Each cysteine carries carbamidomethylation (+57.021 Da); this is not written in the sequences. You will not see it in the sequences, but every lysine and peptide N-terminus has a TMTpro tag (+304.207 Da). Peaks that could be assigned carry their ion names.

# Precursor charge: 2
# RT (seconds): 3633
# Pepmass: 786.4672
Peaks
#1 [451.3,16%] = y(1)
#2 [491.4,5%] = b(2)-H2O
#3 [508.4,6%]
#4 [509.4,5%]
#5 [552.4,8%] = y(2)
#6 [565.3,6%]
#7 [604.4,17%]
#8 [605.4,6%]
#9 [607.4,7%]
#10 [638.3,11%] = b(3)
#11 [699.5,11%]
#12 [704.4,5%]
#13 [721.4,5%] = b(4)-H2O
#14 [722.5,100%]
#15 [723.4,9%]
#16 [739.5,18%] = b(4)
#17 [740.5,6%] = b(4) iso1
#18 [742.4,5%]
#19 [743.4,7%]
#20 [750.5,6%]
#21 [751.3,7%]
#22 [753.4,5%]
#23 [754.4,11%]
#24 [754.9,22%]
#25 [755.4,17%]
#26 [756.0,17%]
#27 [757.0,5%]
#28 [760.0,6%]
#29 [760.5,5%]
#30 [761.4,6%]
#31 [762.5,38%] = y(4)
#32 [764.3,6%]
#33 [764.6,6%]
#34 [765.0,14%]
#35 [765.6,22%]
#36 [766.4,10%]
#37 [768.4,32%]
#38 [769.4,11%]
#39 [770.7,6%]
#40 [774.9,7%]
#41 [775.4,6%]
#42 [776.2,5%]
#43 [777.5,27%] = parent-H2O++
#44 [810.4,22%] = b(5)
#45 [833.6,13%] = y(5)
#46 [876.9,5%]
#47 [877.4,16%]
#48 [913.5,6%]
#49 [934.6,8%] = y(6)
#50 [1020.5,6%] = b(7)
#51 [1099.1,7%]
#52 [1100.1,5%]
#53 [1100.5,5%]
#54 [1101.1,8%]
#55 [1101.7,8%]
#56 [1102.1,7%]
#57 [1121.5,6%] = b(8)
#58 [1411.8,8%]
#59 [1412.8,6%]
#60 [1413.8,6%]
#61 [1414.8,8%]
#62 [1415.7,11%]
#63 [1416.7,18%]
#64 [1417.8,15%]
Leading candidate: GFETAPLTK
Estimated probability: 99%
Precursor mass error: -1.1 ppm | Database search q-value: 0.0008 | Protein's organism: Homo sapiens | Neutral mass: 1570.920 Da | Order taken from the database: G1-E3, P6-L7

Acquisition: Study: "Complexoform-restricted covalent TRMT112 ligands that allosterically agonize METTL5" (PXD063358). The origin of the sample is Homo sapiens. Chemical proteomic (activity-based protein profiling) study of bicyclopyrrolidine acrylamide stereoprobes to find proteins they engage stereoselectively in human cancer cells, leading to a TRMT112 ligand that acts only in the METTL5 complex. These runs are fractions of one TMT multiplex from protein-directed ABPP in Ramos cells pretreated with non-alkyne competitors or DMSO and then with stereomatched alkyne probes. Experimental condition: strain: Ramos; material: cells; extract: streptavidin enrichment of probe-labelled proteins (protein-directed ABPP); method: TMT multiplex, MS3, Orbitrap; multiplexed conditions: DMSO or competitors FWG-1A, FWG-1B, FWG-2A, FWG-2B (50 µM, 3 h) followed by alkyne probes FWG-3A, FWG-3B, FWG-4A, FWG-4B (10 µM, 1 h); fraction: 07. Protease used: trypsin. Precursor fragmentation: CID. Fragment masses are of low resolution, good to about 0.5 m/z.